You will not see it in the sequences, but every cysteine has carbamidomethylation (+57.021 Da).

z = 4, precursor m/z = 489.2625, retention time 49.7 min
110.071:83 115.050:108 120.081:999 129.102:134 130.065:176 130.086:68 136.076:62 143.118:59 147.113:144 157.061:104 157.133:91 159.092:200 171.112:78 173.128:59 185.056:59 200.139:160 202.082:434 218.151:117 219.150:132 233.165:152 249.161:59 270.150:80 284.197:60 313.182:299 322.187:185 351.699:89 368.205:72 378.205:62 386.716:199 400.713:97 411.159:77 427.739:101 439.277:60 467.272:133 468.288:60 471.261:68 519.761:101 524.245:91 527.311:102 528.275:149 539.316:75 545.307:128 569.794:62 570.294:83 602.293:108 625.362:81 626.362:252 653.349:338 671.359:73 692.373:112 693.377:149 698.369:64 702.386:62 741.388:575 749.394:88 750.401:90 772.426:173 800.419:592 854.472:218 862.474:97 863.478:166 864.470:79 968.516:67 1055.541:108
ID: GGPRVWFVSNIDGTHIAK (99%)
PTMs: none; Chemical formula: C89H136N26O24; Theoretical neutral mass: 1953.0221 Da; Precursor mass error: -0.6 ppm; Matched intensity: 62%; Backbone bonds with an ion: 13 of 17; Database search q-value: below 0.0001
Assignments: 110.07 immonium H, 115.05 b2, 120.08 immonium F, 129.10 y1-H2O, 130.09 y1-NH3, 147.11 y1, 159.09 immonium W, 200.14 y2-H2O, 202.08 internal SN, 218.15 y2, 322.19 internal HIA, 368.21 b4, 400.71 b7(2+), 411.16 internal DGTH, 427.74 y8(2+), 439.28 a5, 467.27 b5, 468.29 y4, 519.76 y10-NH3(2+), 528.28 y10(2+), 626.36 y6, 653.35 b6, 741.39 y7, 772.43 a7, 800.42 b7, 854.47 y8, 968.52 y9, 1055.54 y10

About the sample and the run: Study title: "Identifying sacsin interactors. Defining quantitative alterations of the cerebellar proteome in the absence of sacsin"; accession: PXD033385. Organisms in this study: Homo sapiens and Mus musculus. Experimental condition: strain: C57BL/6; material: cerebellum; genotype: wild type; extract: whole tissue lysate (8 M urea); method: Orbitrap Exploris 480. Digestion protease: trypsin. MS/MS fragmentation: HCD.